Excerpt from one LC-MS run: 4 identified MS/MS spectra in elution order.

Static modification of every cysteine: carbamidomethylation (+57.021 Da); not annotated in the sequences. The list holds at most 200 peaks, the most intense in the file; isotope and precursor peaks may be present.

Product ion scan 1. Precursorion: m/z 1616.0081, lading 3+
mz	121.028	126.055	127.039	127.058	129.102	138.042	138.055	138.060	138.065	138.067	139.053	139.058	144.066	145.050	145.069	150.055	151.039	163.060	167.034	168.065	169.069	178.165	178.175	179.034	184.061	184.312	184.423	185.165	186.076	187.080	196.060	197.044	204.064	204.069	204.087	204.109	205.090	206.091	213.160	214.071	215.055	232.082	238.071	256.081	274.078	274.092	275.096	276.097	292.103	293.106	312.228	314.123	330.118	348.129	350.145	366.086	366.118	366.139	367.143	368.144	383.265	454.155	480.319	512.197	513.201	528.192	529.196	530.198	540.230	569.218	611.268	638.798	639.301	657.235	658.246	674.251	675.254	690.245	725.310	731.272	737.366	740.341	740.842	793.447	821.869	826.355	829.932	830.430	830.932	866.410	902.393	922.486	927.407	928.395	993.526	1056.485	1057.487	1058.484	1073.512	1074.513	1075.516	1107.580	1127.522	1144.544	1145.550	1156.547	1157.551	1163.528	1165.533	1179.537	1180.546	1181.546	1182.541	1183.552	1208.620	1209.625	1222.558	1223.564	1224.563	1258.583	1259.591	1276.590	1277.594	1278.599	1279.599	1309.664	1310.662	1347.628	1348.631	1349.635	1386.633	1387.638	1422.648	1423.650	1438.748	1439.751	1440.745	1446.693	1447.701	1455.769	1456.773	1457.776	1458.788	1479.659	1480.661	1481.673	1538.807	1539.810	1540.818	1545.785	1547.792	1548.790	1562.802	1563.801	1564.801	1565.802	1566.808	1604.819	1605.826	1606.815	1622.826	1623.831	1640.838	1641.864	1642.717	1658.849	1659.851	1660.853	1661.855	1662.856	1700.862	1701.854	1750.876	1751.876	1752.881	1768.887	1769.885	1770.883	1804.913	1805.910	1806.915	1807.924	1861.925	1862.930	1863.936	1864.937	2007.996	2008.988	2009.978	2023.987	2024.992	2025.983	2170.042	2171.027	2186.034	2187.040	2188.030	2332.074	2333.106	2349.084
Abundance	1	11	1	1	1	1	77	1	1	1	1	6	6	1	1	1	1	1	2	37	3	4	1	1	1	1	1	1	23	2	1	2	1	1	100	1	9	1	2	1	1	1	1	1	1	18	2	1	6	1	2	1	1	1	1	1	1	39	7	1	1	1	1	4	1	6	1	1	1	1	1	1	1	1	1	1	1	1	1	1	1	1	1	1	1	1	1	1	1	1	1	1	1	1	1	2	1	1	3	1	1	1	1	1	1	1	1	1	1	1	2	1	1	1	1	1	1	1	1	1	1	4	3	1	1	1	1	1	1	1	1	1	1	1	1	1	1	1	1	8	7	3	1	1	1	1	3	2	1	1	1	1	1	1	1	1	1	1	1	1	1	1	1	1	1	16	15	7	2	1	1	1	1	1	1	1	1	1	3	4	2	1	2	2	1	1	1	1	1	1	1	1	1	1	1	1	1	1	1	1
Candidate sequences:
- VLVAPPSEEANTTK carrying about 3389 Da of N-glycan of unsettled composition, taking the precursor as the M+1 isotope peak | good
Labelled peaks: y10 at 1073.512, b2 at 213.160, b3 at 312.228, y1-18 at 129.102, y10-17 at 1056.485, oxonium HexNAc fragment at 138.055, oxonium HexNAc fragment at 144.066, oxonium HexNAc-2H2O at 168.065, oxonium HexNAc-H2O at 186.076, oxonium HexNAc at 204.087, oxonium NeuAc-H2O at 274.092, oxonium NeuAc at 292.103, oxonium HexHexNAc at 366.139, oxonium HexHexNAcFuc at 512.197, oxonium Hex2HexNAc at 528.192, oxonium HexHexNAcNeuAc at 657.235, Y0 at 1455.769, Y1 at 1658.849, Y1+Fuc at 1804.913, Y2 at 1861.925, internal PPSEE at 540.230, internal PPSEEA at 611.268, oxonium HexNAc fragment isotope at 145.069, oxonium HexNAc-2H2O isotope at 169.069, oxonium HexNAc-H2O isotope at 187.080, oxonium HexNAc isotope at 205.090, oxonium HexNAc 2nd isotope at 206.091, oxonium NeuAc-H2O isotope at 275.096, oxonium NeuAc-H2O 2nd isotope at 276.097, oxonium NeuAc isotope at 293.106, oxonium HexHexNAc isotope at 367.143, oxonium HexHexNAc 2nd isotope at 368.144, oxonium HexHexNAcFuc isotope at 513.201, oxonium Hex2HexNAc isotope at 529.196, oxonium Hex2HexNAc 2nd isotope at 530.198, y10-17 isotope at 1057.487, y10-17 2nd isotope at 1058.484, y10 isotope at 1074.513, y10 2nd isotope at 1075.516, Y0 isotope at 1456.773, Y0 2nd isotope at 1457.776, Y0 3rd isotope at 1458.788, Y1 isotope at 1659.851, Y1 2nd isotope at 1660.853, Y1 3rd isotope at 1661.855, Y1+Fuc isotope at 1805.910, Y1+Fuc 2nd isotope at 1806.915, Y1+Fuc 3rd isotope at 1807.924, Y2 isotope at 1862.930, Y2 2nd isotope at 1863.936, Y2 3rd isotope at 1864.937

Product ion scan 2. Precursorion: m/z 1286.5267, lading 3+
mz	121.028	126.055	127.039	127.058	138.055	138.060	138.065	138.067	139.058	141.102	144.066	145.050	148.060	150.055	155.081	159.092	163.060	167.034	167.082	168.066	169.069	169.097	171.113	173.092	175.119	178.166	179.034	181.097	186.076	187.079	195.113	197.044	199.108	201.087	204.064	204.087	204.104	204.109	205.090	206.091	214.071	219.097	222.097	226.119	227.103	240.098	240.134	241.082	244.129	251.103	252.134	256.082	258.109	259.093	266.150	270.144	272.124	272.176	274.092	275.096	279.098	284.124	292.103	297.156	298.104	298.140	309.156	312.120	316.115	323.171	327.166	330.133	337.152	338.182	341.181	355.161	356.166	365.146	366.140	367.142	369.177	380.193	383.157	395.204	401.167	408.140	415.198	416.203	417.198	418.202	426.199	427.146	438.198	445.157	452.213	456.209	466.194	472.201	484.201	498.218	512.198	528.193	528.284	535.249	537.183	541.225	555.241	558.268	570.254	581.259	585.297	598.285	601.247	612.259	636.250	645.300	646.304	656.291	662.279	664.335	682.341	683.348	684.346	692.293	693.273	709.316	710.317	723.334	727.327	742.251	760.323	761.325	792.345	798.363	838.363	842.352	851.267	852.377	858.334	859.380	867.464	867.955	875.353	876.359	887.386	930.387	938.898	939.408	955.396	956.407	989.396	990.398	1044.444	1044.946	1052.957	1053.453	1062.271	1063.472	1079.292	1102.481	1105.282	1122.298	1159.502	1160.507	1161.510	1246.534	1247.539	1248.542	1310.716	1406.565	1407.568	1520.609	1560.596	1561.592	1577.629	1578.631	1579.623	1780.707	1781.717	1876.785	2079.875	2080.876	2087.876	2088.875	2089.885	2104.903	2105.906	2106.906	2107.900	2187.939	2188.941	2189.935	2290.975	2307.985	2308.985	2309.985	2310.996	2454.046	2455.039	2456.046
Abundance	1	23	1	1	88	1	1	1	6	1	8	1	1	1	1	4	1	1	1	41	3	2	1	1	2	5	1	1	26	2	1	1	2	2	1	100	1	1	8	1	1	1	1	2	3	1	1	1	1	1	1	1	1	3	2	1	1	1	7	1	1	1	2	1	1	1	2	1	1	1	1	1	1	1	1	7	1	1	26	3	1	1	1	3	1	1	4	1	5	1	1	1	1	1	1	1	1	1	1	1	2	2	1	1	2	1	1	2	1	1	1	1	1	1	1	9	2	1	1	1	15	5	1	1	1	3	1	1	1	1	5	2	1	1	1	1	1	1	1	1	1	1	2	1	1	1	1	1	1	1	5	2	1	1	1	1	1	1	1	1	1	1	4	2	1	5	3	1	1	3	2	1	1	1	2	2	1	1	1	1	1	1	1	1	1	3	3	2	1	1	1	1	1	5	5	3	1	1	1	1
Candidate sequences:
- LDWLGNCSGLNDDSYGYR, glycosylated (about 1753 Da of glycan, composition uncertain) | good
Labelled peaks: y1 at 175.119, y3 at 395.204, y4 at 558.268, y5 at 645.300, y6 at 760.323, y7 at 875.353, y8 at 989.396, y9 at 1102.481, y10 at 1159.502, y11 at 1246.534, y12 at 1406.565, y14 at 1577.629, b3 at 415.198, oxonium HexNAc fragment at 138.055, oxonium HexNAc fragment at 144.066, oxonium HexNAc-2H2O at 168.066, oxonium HexNAc-H2O at 186.076, oxonium HexNAc at 204.087, oxonium HexHexNAc at 366.140, oxonium HexHexNAcFuc at 512.198, oxonium Hex2HexNAc at 528.193, Y0 at 2104.903, Y1 at 2307.985, Y1+Fuc at 2454.046, internal LG at 171.113, internal SY at 251.103, immonium W at 159.092, oxonium HexNAc-2H2O isotope at 169.069, oxonium HexNAc-H2O isotope at 187.079, oxonium HexNAc isotope at 205.090, oxonium HexNAc 2nd isotope at 206.091, oxonium HexHexNAc isotope at 367.142, b3 isotope at 416.203, y5 isotope at 646.304, y6 isotope at 761.325, y7 isotope at 876.359, y8 isotope at 990.398, y10 isotope at 1160.507, y10 2nd isotope at 1161.510, y11 isotope at 1247.539, y11 2nd isotope at 1248.542, y12 isotope at 1407.568, y14 isotope at 1578.631, y14 2nd isotope at 1579.623, Y0 isotope at 2105.906, Y0 2nd isotope at 2106.906, Y0 3rd isotope at 2107.900, Y1 isotope at 2308.985, Y1 2nd isotope at 2309.985, Y1 3rd isotope at 2310.996, Y1+Fuc isotope at 2455.039, Y1+Fuc 2nd isotope at 2456.046

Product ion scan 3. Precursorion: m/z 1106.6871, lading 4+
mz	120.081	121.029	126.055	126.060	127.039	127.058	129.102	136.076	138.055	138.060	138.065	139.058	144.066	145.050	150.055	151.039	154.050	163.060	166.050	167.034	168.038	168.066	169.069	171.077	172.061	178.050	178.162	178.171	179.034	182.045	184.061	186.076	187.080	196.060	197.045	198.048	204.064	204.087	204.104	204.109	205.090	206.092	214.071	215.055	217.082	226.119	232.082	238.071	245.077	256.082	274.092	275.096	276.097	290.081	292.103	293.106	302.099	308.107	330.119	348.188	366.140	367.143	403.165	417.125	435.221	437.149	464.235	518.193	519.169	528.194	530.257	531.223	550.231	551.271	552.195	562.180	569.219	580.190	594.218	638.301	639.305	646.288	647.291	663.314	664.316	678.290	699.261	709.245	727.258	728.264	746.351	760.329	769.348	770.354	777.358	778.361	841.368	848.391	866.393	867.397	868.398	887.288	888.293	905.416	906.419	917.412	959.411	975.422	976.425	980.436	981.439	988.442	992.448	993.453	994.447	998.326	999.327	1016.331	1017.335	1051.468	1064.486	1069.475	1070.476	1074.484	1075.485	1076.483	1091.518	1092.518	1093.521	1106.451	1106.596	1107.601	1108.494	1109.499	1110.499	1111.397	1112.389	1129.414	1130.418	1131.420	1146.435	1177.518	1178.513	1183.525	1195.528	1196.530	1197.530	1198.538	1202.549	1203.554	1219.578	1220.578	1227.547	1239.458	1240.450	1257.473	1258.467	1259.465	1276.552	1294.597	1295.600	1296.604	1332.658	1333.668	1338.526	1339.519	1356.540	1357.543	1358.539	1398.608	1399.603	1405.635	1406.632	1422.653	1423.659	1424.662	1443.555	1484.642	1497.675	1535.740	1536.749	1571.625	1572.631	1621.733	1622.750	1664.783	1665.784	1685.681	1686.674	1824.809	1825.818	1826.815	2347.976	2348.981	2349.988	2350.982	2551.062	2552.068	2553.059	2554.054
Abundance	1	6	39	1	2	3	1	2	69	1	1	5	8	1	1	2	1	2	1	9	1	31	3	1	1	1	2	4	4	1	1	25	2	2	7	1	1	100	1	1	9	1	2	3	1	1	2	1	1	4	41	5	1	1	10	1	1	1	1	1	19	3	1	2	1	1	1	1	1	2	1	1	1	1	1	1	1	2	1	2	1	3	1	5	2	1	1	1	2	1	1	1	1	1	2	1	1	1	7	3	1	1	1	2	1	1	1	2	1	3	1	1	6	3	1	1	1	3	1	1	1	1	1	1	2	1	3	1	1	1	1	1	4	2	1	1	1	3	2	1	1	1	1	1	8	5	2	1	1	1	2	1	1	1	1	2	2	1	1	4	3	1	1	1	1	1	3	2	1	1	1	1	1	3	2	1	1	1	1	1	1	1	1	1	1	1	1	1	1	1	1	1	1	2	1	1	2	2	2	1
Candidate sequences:
- DEGDYFCELQVSGANPMSSN[Glycan:HexNAc4Hex6NeuAc1]K | good
Chemical formula: C176H275N31O96S2
Calculated mass: 4422.7031 Da
Backbone bonds with an ion: 14 of 20
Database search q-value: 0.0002
Protein match: Thy-1 membrane glycoprotein (Thy1, P01831)
Protein's organism: Mus musculus
Order not shown by the fragments: D1-E2, G3-D4, P16-M17, S18-K21
Labelled peaks: y4 at 435.221, y6 at 663.314, y7 at 777.358, y8 at 848.391, y9 at 905.416, y10 at 992.448, y11 at 1091.518, y12 at 1219.578, y13 at 1332.658, b2 at 245.077, b4 at 417.125, b5 at 580.190, b6 at 727.258, b7 at 887.288, b8 at 1016.331, b9 at 1129.414, b10 at 1257.473, b11 at 1356.540, y1-18 at 129.102, y6-17 at 646.288, y10-17 at 975.422, y12-17 at 1202.549, b9-18 at 1111.397, a5 at 552.195, a6 at 699.261, oxonium HexNAc fragment at 138.055, oxonium HexNAc fragment at 144.066, oxonium HexNAc-2H2O at 168.066, oxonium HexNAc-H2O at 186.076, oxonium HexNAc at 204.087, oxonium NeuAc-H2O at 274.092, oxonium NeuAc at 292.103, oxonium HexHexNAc at 366.140, oxonium Hex2HexNAc at 528.194, Y0 at 2347.976, Y1 at 2551.062, internal CE at 290.081, internal EGD at 302.099, internal FC at 308.107, internal CEL at 403.165, internal FCE at 437.149, internal CELQ at 531.223, internal FCEL at 550.231, immonium Y at 136.076, oxonium HexNAc fragment isotope at 139.058, oxonium HexNAc-2H2O isotope at 169.069, oxonium HexNAc-H2O isotope at 187.080, oxonium HexNAc isotope at 205.090, oxonium HexNAc 2nd isotope at 206.092, oxonium NeuAc-H2O isotope at 275.096, oxonium NeuAc-H2O 2nd isotope at 276.097, oxonium NeuAc isotope at 293.106, oxonium HexHexNAc isotope at 367.143, y6-17 isotope at 647.291, y6 isotope at 664.316, b6 isotope at 728.264, y7 isotope at 778.361, b7 isotope at 888.293, y9 isotope at 906.419, y10-17 isotope at 976.425, y10 isotope at 993.453, b8 isotope at 1017.335, y11 isotope at 1092.518, y11 2nd isotope at 1093.521, b9 isotope at 1130.418, b9 2nd isotope at 1131.420, y12-17 isotope at 1203.554, y12 isotope at 1220.578, b10 isotope at 1258.467, b10 2nd isotope at 1259.465, y13 isotope at 1333.668, b11 isotope at 1357.543, b11 2nd isotope at 1358.539, Y0 isotope at 2348.981, Y0 2nd isotope at 2349.988, Y0 3rd isotope at 2350.982, Y1 isotope at 2552.068, Y1 2nd isotope at 2553.059, Y1 3rd isotope at 2554.054

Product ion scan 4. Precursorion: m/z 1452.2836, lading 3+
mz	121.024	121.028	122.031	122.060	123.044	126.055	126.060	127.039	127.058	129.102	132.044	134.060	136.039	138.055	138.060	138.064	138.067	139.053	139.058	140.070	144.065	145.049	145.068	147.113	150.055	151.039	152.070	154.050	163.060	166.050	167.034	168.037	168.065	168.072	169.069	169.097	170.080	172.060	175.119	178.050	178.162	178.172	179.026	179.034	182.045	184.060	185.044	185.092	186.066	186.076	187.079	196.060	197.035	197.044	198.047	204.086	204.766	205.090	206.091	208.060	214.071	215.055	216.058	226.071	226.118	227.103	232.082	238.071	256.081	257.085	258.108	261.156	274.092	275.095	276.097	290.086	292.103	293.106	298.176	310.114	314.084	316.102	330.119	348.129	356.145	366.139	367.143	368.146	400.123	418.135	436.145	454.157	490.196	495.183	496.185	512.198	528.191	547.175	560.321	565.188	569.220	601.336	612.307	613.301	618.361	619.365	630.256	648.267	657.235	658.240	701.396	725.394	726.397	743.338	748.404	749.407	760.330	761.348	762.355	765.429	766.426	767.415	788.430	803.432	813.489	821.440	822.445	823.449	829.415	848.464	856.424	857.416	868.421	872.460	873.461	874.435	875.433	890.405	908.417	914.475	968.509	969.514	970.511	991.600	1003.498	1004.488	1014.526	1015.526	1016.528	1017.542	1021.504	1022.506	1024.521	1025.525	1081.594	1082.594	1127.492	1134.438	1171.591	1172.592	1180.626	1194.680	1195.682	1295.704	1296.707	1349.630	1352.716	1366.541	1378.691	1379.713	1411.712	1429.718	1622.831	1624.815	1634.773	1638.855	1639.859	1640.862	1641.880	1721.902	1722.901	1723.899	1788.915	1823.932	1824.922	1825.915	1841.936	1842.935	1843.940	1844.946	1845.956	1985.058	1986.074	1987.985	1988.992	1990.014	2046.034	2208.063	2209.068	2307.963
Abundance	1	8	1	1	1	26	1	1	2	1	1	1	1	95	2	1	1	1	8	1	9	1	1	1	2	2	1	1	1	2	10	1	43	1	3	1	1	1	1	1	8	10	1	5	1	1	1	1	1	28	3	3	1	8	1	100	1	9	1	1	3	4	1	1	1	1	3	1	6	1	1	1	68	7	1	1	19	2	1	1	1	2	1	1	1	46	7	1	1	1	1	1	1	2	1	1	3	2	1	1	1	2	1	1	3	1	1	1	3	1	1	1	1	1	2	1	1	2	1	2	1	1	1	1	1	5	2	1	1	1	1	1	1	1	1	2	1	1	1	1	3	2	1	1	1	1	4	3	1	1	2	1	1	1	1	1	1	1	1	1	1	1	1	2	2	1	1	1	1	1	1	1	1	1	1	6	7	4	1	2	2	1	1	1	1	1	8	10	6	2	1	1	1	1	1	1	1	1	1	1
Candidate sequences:
- MTQESALIFPFLN[Glycan:HexNAc5Hex6Fuc1NeuAc2]K | good
Chemical formula: C180H288N24O96S
Calculated mass: 4353.8113 Da
Backbone bonds with an ion: 3 of 13
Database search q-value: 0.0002
Order not shown by the fragments: M1-L7, P10-K14
Labelled peaks: y5 at 618.361, y6 at 765.429, b7 at 761.348, b8 at 874.435, b9 at 1021.504, y1-18 at 129.102, y5-17 at 601.336, y6-17 at 748.404, b7-18 at 743.338, oxonium HexNAc fragment at 138.055, oxonium HexNAc fragment at 144.065, oxonium HexNAc-2H2O at 168.065, oxonium HexNAc-H2O at 186.076, oxonium HexNAc at 204.086, oxonium NeuAc-H2O at 274.092, oxonium NeuAc at 292.103, oxonium HexHexNAc at 366.139, oxonium HexHexNAcFuc at 512.198, oxonium Hex2HexNAc at 528.191, oxonium HexHexNAcNeuAc at 657.235, Y0 at 1638.855, Y1 at 1841.936, Y1+Fuc at 1987.985, internal QE at 258.108, oxonium HexNAc fragment isotope at 145.068, oxonium HexNAc-2H2O isotope at 169.069, oxonium HexNAc-H2O isotope at 187.079, oxonium HexNAc isotope at 205.090, oxonium HexNAc 2nd isotope at 206.091, oxonium NeuAc-H2O isotope at 275.095, oxonium NeuAc-H2O 2nd isotope at 276.097, oxonium NeuAc isotope at 293.106, oxonium HexHexNAc isotope at 367.143, oxonium HexHexNAc 2nd isotope at 368.146, y5 isotope at 619.365, oxonium HexHexNAcNeuAc isotope at 658.240, y6-17 isotope at 749.407, b7 isotope at 762.355, y6 isotope at 766.426, b8 isotope at 875.433, b9 isotope at 1022.506, Y0 isotope at 1639.859, Y0 2nd isotope at 1640.862, Y1 isotope at 1842.935, Y1 2nd isotope at 1843.940, Y1 3rd isotope at 1844.946, Y1+Fuc isotope at 1988.992

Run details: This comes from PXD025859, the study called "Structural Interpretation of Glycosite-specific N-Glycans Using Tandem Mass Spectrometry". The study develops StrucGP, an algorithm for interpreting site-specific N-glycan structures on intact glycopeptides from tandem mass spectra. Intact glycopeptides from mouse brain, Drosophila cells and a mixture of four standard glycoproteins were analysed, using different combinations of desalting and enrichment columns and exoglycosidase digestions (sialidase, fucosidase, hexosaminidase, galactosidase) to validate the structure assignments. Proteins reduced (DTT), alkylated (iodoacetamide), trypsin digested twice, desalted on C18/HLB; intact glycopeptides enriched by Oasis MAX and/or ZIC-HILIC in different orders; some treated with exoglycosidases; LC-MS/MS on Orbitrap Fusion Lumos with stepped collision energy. Sample conditions: organism: Mus musculus; material: brain; treatment: untreated; extract: C18 desalting, MAX then HILIC glycopeptide enrichment. The enzyme used for digestion was trypsin. For these measurements the instrument was Orbitrap Fusion Lumos and fragmentation was done by HCD.